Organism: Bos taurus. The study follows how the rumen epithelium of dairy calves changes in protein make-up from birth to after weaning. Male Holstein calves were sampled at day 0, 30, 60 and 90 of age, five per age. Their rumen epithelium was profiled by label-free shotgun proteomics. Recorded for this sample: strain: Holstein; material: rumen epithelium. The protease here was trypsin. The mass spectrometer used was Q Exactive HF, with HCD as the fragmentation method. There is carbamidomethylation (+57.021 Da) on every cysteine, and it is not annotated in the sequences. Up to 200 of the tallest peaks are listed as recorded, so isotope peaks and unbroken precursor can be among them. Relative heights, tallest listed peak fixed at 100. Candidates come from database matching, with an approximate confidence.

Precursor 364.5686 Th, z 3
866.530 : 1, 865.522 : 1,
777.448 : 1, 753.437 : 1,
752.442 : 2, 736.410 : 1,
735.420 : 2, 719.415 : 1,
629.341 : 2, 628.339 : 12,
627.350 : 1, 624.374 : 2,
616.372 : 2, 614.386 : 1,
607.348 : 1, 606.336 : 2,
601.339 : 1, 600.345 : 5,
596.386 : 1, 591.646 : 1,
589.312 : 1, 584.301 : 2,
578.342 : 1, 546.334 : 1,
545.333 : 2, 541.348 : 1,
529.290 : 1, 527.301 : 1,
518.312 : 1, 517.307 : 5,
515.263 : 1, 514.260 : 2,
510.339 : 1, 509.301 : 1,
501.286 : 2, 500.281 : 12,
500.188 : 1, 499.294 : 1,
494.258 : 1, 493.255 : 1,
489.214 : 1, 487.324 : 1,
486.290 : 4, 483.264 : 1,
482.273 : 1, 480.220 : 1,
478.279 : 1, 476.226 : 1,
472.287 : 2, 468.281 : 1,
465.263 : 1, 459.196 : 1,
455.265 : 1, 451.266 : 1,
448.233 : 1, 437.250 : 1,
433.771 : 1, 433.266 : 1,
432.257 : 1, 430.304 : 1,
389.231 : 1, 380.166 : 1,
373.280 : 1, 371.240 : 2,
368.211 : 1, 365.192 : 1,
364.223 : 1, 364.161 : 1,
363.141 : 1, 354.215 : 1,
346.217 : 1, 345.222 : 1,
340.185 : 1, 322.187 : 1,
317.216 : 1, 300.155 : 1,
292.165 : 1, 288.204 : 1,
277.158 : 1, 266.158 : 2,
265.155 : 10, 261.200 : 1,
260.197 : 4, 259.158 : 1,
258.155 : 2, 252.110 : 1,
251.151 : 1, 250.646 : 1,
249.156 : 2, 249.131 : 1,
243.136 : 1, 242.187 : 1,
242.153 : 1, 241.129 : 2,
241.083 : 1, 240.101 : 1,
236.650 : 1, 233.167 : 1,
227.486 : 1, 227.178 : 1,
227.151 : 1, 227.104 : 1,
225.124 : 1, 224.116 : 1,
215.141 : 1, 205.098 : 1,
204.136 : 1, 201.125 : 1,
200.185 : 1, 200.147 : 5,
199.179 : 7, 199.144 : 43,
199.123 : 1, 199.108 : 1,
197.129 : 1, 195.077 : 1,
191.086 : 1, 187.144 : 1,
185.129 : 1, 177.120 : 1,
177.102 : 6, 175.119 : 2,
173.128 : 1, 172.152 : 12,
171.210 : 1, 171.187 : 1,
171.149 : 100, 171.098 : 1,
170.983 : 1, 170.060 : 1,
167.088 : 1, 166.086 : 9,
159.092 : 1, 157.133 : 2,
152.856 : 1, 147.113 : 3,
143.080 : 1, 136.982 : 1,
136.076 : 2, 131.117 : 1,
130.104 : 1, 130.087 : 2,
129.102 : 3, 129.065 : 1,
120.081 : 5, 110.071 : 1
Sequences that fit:
#1 LILQNHILK - 90%
Modified residues: none
Elemental formula: C51H90N14O12
Calculated mass: 1090.6863 Da
Explained intensity: 9%
Observed mass: 1090.684 Da
Residues the ladder does not order: Q4-N5
Identified fragments:
110.071: imm H
129.102: y1-H2O
130.087: y1-NH3
130.104: y1-H2O iso1
147.113: y1
187.144: y3 2+
199.179: a2
227.178: b2
242.187: y2-H2O
260.197: y2
261.200: y2 iso1
368.211: y6-NH3 2+
373.280: y3
433.266: y7 2+
433.771: y7 2+ iso1
510.339: y4
719.415: b6
735.420: y6-NH3
752.442: y6
865.522: y7
866.530: y7 iso1
Likely co-fragmented peptide: LADLLGK (2+), giving b2 185.129, y2 204.136, b3 300.155, y3 317.216, y4 430.304, y5 545.333, y6 616.372